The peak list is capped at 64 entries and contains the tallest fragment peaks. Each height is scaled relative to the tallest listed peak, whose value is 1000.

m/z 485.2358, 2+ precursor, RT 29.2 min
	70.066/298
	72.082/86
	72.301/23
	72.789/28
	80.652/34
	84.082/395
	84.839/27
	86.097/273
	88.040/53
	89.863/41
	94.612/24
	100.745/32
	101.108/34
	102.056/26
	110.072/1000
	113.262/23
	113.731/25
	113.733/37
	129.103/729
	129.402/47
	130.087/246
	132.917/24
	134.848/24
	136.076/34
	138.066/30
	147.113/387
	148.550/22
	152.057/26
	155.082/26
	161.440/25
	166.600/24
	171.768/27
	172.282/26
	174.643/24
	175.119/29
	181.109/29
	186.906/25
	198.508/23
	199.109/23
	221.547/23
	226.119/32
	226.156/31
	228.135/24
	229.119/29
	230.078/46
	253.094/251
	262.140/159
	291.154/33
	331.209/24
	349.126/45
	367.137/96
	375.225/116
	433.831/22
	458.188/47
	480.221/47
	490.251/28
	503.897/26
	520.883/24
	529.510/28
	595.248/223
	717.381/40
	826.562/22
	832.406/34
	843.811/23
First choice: HDNLDLDK, probability 99%
Mods: none
Molecular formula: C40H64N12O16
Error: +0.7 ppm
Matched intensity: 74%
Backbone bonds with an ion: 7 of 7
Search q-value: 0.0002
Order taken from the database: none
Explained peaks: 84.08 is imm. K-NH3, 86.10 is imm. L/I, 88.04 is imm. D, 101.11 is imm. K, 110.07 is imm. H, 129.10 is y1-H2O, 130.09 is y1-NH3, 147.11 is y1, 228.14 is internal NL, 229.12 is internal LD, 230.08 is internal DN, 253.09 is b2, 262.14 is y2, 349.13 is b3-H2O, 367.14 is b3, 375.23 is y3, 458.19 is internal DNLD, 480.22 is b4, 490.25 is y4, 595.25 is b5, 717.38 is y6, 832.41 is y7

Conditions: Proteins were digested with trypsin. Spectra from Q Exactive.